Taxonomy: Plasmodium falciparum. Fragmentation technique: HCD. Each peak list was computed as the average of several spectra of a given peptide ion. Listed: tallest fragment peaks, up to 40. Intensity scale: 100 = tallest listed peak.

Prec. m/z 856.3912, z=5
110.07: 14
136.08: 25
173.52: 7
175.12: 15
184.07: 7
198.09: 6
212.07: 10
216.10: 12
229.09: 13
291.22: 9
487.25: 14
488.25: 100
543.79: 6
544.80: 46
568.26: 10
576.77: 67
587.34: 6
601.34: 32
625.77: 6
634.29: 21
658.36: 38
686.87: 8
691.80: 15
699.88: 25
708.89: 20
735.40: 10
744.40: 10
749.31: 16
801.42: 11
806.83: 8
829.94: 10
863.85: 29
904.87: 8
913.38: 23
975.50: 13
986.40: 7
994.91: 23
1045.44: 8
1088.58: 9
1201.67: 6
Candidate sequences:
#1 (itraq4)-GEQK(itraq4)EDIINTANGSTNNNTYVNDDDDHNNNNNNRR | near certain
Modifications: an iTRAQ 4-plex tag on the N-terminus and an iTRAQ 4-plex tag on K4 | Molecular formula: C163[13C]6H265N59[15N]2O70 | Theoretical neutral mass: 4276.9194 Da | Intensity explained: 91% | Order not fixed by the main ion series: G1-D6, S14-N18, H27-R34
Fragment annotation:
mz,ion
488.25,b_6²⁺
576.77,y_9²⁺
544.80,b_7²⁺
658.36,b_9²⁺
601.34,b_8²⁺
863.85,y_14²⁺
699.88,b_10-H2O²⁺
136.08,Imm-Y
994.91,y_16²⁺
913.38,y_15²⁺
634.29,y_10²⁺
708.89,b_10²⁺
749.31,y_12²⁺
175.12,y_1
691.80,y_11²⁺
110.07,Imm-H
975.50,b_6
229.09,internal NN
216.10,internal NT
801.42,b_12²⁺
568.26,y_9-NH3²⁺
829.94,b_13²⁺
744.40,b_11²⁺
735.40,b_11-H2O²⁺
1088.58,b_7
1045.44,y_17²⁺
904.87,y_15-NH3²⁺
806.83,y_13²⁺
986.40,y_16-NH3²⁺
625.77,y_10-NH3²⁺
1201.67,b_8
198.09,internal NT-H2O